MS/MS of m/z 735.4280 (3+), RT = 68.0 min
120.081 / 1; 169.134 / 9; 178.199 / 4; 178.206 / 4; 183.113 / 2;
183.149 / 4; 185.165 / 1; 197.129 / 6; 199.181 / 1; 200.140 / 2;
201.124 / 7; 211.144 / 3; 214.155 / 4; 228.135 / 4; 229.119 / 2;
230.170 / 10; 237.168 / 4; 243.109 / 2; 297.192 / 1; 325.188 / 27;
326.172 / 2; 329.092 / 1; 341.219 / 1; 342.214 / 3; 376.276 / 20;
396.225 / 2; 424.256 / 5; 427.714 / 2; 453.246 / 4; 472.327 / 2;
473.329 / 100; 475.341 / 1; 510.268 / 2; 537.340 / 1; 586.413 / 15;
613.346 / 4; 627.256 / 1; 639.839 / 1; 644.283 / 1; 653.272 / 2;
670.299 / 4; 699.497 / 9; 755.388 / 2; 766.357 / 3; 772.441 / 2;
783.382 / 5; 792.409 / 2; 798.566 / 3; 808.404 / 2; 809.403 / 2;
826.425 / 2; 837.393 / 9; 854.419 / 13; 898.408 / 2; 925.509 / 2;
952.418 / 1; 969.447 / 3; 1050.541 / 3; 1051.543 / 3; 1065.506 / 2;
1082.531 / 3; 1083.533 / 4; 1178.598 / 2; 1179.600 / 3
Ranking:
  DIPLNQGC[Carbamidomethyl]LAPVQVIIPK[TMT6plex] (0.98)
PTMs: carbamidomethylation on C8 and a TMT 6/10/11-plex tag on K18 | Chemical formula: C97[13C]4H171N24[15N]O27S | Error: +0.9 ppm | Explained intensity: 73% | Bond coverage: 9 of 17 | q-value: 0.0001 | Source protein: 5-oxoprolinase (Oplah, Q8K010) | Taxon: Mus musculus | Neutral mass: 2203.262 Da
Peak identities: 169.134 = internal PV-CO | 183.149 = internal IP-CO | 197.129 = internal PV | 200.140 = internal LN-CO | 201.124 = a2 | 211.144 = internal IP | 228.135 = internal LN | 229.119 = b2 | 230.170 = intact tag | 237.168 = y2++ | 243.109 = internal NQ | 325.188 = internal PLN | 326.172 = b3 | 341.219 = internal QVI | 376.276 = y1 | 396.225 = internal APVQ | 424.256 = internal PVQV | 453.246 = internal PLNQ | 473.329 = y2 | 510.268 = internal PLNQG | 537.340 = internal PVQVI | 586.413 = y3 | 670.299 = internal PLNQGC[Carbamidomethyl] | 699.497 = y4 | 798.566 = y5 | 898.408 = b8 | 1065.506 = b10-NH3 | 1082.531 = b10 | 1083.533 = b10 isotope

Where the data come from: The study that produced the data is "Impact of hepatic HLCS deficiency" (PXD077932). Sample from Mus musculus. Digestion: trypsin. Acquisition: HCD on Orbitrap Fusion Lumos.